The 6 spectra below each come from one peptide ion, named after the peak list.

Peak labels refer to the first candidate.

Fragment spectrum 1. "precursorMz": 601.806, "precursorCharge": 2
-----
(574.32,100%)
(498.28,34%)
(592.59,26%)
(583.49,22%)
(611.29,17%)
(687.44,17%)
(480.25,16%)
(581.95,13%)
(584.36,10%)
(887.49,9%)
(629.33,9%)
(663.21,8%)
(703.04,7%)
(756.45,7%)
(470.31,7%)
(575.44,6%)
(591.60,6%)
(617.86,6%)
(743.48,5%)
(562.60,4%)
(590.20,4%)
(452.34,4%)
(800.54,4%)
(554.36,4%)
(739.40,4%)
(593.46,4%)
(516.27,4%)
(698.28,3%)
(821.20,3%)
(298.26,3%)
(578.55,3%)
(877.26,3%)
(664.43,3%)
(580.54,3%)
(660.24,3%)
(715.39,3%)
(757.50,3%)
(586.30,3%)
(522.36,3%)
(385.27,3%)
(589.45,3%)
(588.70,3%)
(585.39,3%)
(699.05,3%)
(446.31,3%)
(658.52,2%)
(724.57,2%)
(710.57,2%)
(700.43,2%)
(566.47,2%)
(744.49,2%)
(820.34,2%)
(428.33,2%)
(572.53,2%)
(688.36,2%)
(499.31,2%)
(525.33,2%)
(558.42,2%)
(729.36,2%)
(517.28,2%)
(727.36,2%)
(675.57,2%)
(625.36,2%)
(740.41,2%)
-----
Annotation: 574.32: y5, 687.44: y6 +I, 800.54: y7 +L, 887.49: y8 +S, 516.27: b4, 629.33: b5 +I, 385.27: b3-H2O, 498.28: b4-H2O, 611.29: b5-H2O, 592.59: parent-H2O(2+), 499.31: b4-H2O 13C, 575.44: y5 13C, 688.36: y6 13C
Call: EWSLIPDSQK (confidence 0.90)
Cleavages seen: 4 of 9 | Observed mass: 1201.597 Da | Stretches of unproven order: E1-W2, P6-K10

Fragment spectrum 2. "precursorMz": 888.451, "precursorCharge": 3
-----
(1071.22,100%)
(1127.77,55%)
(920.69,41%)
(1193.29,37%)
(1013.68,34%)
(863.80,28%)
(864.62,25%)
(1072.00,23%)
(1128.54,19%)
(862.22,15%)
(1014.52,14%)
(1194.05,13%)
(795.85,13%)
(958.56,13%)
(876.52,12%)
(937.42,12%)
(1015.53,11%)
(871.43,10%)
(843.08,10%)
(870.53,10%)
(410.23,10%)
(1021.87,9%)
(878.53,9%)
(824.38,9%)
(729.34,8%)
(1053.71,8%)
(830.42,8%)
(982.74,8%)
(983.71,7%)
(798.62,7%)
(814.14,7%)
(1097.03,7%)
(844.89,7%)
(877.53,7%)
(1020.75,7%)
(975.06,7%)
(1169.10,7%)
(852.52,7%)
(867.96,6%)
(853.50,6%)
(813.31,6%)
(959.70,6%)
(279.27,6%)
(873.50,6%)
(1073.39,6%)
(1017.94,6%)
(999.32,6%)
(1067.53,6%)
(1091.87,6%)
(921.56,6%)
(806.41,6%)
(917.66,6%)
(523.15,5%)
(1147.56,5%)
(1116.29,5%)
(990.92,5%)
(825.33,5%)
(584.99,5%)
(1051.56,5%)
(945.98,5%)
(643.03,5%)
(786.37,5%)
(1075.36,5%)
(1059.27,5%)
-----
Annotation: 729.34: y6, 830.42: y7 +T, 643.03: y11(2+), 863.80: y15(2+), 920.69: y16(2+) +I, 1013.68: y17(2+) +W, 1071.22: y18(2+) +D, 1127.77: y19(2+) +I, 1193.29: y20(2+) +M, 279.27: b2 +DY, 410.23: b3 +M, 523.15: b4 +I, 824.38: b6 +DW, 937.42: b7 +I, 917.66: b15(2+), 806.41: b6-H2O, 825.33: b6 13C
Call: DYMIDWITNQVVQNITPDLEKK (confidence 0.90)
Cleavages seen: 9 of 21 | Observed mass: 2662.331 Da | Stretches of unproven order: D1-Y2, T8-V11, V12-I15, P17-K22

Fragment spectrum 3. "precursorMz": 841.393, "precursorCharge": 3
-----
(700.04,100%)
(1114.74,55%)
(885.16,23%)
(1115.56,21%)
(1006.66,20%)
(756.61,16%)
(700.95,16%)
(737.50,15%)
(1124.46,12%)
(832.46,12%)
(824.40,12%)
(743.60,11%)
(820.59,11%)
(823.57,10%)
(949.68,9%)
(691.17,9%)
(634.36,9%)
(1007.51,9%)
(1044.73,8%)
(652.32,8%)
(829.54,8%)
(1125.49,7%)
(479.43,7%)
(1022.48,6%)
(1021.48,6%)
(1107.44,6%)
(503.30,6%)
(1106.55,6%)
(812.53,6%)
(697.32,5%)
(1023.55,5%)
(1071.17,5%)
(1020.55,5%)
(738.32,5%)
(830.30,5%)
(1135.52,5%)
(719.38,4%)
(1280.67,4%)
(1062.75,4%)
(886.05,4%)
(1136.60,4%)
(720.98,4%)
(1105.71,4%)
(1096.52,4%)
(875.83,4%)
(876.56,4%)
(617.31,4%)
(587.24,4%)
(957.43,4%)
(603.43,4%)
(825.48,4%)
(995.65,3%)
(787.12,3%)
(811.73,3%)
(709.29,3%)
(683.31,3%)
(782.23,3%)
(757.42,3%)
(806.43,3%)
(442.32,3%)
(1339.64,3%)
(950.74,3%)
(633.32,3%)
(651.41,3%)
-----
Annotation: 503.30: y5, 617.31: y7 +GG, 957.43: y10 +PDK, 651.41: y13(2+) +QTD, 700.04: y14(2+) +P, 756.61: y15(2+) +I, 820.59: y16(2+) +Q, 885.16: y17(2+) +E, 949.68: y18(2+) +E, 1006.66: y19(2+) +N, 1071.17: y20(2+) +E, 1114.74: y21(2+) +S, 743.60: y21(3+), 1124.46: b9, 1107.44: b9-NH3, 691.17: y14-H2O(2+) or y14-NH3(2+), 1125.49: b9 13C
Call: FFSENEEQIPQTDPDKGGGGITR (confidence 0.90)
Cleavages seen: 12 of 22 | Source protein: Protein kinase C (A0A8W8LW72) | Protein's organism: Magallana gigas | Observed mass: 2521.157 Da | Stretches of unproven order: Q11-D13, P14-K16, G19-R23

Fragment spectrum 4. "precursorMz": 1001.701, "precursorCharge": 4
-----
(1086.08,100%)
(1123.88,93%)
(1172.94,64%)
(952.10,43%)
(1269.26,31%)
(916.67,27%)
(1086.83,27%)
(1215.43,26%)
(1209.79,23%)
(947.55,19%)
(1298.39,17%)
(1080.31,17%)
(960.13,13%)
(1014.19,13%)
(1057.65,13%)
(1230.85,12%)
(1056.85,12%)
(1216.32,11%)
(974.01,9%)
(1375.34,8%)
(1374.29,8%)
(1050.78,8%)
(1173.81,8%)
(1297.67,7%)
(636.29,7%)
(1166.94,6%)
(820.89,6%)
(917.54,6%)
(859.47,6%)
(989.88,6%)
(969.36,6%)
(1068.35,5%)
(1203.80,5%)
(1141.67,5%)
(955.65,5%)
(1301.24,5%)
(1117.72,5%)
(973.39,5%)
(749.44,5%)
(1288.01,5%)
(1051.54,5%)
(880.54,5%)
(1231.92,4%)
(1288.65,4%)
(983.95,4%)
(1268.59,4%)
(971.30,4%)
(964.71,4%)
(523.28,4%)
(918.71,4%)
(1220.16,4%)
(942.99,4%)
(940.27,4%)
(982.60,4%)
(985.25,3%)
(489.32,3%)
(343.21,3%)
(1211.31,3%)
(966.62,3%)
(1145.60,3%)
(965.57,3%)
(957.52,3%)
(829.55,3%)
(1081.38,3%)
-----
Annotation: 1141.67: y9, 1080.31: y17(2+), 1230.85: y20(2+) +GDE, 1288.01: y21(2+) +D, 1374.29: y23(2+) +GD, 916.67: y23(3+), 1056.85: y26(3+) +EYE, 1086.08: y27(3+) +S, 1123.88: y28(3+) +L, 1215.43: y30(3+) +QF, 489.32: b4, 636.29: b5 +F, 749.44: b6 +L, 343.21: b3-H2O, 947.55: b8-H2O, 1014.19: y16-H2O(2+) or y25(3+), 1172.94: b20(2+) or y29(3+)
Call: ISC(+57.02)QFLSEYEGDDGDENEVRDKFEIEQFSVYQK (confidence 0.90)
Cleavages seen: 10 of 32 | Observed mass: 4002.775 Da | Stretches of unproven order: I1-C3, E8-E10, G11-D12, G14-E16, N17-E24, I25-K33

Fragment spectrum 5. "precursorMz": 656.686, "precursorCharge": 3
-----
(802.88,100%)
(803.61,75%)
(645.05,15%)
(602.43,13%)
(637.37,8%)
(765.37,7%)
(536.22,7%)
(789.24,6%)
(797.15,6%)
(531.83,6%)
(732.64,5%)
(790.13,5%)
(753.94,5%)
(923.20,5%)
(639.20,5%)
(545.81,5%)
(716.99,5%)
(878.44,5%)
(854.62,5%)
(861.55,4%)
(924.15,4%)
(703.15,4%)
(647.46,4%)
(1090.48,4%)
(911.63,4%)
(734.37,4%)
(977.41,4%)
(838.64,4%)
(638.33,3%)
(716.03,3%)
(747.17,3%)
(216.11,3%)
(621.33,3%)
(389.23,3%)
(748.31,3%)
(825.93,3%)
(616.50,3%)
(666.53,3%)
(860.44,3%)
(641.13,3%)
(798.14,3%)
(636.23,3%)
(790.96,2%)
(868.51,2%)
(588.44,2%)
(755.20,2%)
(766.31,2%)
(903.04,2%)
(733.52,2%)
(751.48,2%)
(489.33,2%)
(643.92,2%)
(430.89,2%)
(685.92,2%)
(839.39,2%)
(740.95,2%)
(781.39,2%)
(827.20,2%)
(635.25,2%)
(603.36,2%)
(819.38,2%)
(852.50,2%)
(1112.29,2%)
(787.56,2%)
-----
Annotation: 389.23: y3 +QNK, 536.22: y4 +F, 637.37: y5 +T, 765.37: y6 +Q, 878.44: y7 +L, 216.11: b2 +SK, 621.33: b5 +YEI, 734.37: b6 +L, 977.41: b8 +NE, 489.33: b8(2+), 1090.48: b9 +I, 545.81: b9(2+), 602.43: b10(2+) +L, 716.99: b12(2+) +QT, 854.62: b14(2+) +FQ, 911.63: b15(2+) +N, 860.44: y7-H2O, 638.33: y5 13C, 766.31: y6 13C
Call: SKYEILNEILQTFQNK (confidence 0.99)
Cleavages seen: 11 of 15 | Observed mass: 1967.036 Da | Stretches of unproven order: S1-K2, Y3-I5, N7-E8

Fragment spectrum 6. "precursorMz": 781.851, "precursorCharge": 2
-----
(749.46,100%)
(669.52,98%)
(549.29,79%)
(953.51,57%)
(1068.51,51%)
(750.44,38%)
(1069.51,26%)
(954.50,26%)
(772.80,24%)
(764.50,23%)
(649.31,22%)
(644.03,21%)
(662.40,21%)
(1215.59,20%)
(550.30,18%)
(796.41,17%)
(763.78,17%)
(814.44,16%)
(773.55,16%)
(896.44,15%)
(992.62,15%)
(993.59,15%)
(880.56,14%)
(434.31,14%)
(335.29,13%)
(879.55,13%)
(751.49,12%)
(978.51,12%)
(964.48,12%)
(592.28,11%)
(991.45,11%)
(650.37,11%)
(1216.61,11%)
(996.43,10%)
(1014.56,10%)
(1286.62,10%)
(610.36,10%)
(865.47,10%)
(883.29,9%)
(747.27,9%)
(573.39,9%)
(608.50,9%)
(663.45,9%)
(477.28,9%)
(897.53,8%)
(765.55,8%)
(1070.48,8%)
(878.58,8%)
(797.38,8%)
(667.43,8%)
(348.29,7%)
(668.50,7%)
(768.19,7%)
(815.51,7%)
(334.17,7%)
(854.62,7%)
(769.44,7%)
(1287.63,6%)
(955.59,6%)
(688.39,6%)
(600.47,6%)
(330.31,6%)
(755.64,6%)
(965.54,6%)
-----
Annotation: 335.29: y2 +C(+57.02)R, 434.31: y3 +V, 549.29: y4 +D, 662.40: y5 +I, 749.46: y6 +S, 896.44: y7 +F, 953.51: y8 +G, 1068.51: y9 +D, 1215.59: y10 +F, 608.50: y10(2+), 1286.62: y11 +A, 644.03: y11(2+), 348.29: b3 +EFA, 610.36: b5 +FD, 667.43: b6 +G, 814.44: b7 +F, 1014.56: b9 +SI, 878.58: y7-H2O, 330.31: b3-H2O, 477.28: b4-H2O, 592.28: b5-H2O, 649.31: b6-H2O, 796.41: b7-H2O, 996.43: b9-H2O, 772.80: parent-H2O(2+), 550.30: y4 13C, 650.37: b6-H2O 13C, 663.45: y5 13C, 750.44: y6 13C, 815.51: b7 13C, 897.53: y7 13C, 954.50: y8 13C, 1069.51: y9 13C, 1216.61: y10 13C, 1287.63: y11 13C
Call: EFAFDGFSIDVC(+57.02)R (confidence 0.99)
Cleavages seen: 10 of 12 | Source protein: Calpain-A (CGI_10026186, K1Q056) | Protein's organism: Magallana gigas | Observed mass: 1561.687 Da | Stretches of unproven order: E1-F2, C12-R13

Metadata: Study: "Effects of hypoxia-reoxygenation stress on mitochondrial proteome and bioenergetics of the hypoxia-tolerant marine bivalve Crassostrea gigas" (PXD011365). Sample organism: Magallana gigas. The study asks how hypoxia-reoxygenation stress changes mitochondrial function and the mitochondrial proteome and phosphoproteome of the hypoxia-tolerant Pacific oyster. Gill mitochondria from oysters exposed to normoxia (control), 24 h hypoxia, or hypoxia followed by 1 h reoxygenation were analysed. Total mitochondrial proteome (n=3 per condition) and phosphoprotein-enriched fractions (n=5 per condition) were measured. Cleaved with trypsin. Low-resolution MS/MS; allow 0.5 m/z on fragment masses.